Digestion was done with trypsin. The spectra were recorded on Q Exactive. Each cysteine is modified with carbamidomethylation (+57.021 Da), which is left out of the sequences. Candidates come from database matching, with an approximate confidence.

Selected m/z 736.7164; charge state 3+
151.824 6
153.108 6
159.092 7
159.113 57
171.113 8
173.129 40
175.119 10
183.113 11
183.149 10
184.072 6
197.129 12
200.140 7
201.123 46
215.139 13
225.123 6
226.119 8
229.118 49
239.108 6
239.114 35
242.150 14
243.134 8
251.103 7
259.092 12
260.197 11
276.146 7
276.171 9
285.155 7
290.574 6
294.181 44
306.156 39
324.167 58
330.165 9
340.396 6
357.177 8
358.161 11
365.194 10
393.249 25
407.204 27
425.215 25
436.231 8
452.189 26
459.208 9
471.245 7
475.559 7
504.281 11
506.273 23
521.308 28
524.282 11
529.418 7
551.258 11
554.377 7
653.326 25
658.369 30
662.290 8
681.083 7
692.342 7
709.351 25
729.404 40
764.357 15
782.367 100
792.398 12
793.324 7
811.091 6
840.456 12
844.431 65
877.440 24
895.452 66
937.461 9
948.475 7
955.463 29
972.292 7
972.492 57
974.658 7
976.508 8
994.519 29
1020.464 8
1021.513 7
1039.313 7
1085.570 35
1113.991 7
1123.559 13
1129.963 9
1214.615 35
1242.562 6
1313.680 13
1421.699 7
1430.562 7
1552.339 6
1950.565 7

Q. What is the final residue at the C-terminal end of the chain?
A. Lysine (K).

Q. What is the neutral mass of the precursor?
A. 2207.127 Da = 3 × (m/z − 1.00728).

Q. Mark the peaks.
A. 159.113 is a(2), 173.129 is TV-CO internal, 183.113 is TV-H2O internal, 197.129 is y(3)²⁺, 201.123 is TV internal, 215.139 is EI-CO internal, 225.123 is EI-H2O internal, 229.118 is VE internal, 239.114 is HT internal, 242.150 is LQ internal, 243.134 is EI internal, 259.092 is EE internal, 276.171 is y(2)-H2O, 294.181 is y(2), 306.156 is b(3)-H2O, 324.167 is b(3), 330.165 is TVE internal, 357.177 is LQD internal, 358.161 is VEE internal, 365.194 is HQV internal, 393.249 is y(3), 407.204 is b(4)-H2O, 425.215 is b(4), 436.231 is AHQV internal, 452.189 is QDAH internal, 459.208 is TVEE internal, 471.245 is VEEI internal, 504.281 is y(4)-NH3, 506.273 is b(5)-H2O, 521.308 is y(4), 524.282 is b(5), 653.326 is b(6), 658.369 is y(5), 729.404 is y(6), 764.357 is b(7)-H2O, 782.367 is b(7), 844.431 is y(7), 877.440 is b(8)-H2O, 895.452 is b(8), 955.463 is y(8)-NH3, 972.492 is y(8), 976.508 is b(9)-H2O, 994.519 is b(9), 1085.570 is y(9), 1123.559 is b(10), 1214.615 is y(10), 1313.680 is y(11)

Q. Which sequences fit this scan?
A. SVHTVEEIVELQDAHQVFK
Confidence in the match: 0.99
Runners-up: none

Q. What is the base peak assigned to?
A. The m/z 782.367 peak is b(7), meaning the first 7 residues (SVHTVEE), charge 1+.

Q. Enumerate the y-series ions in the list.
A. y2, y3, y4, y5, y6, y7, y8, y9, y10 and y11.

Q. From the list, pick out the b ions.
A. b3, b4, b5, b6, b7, b8, b9 and b10.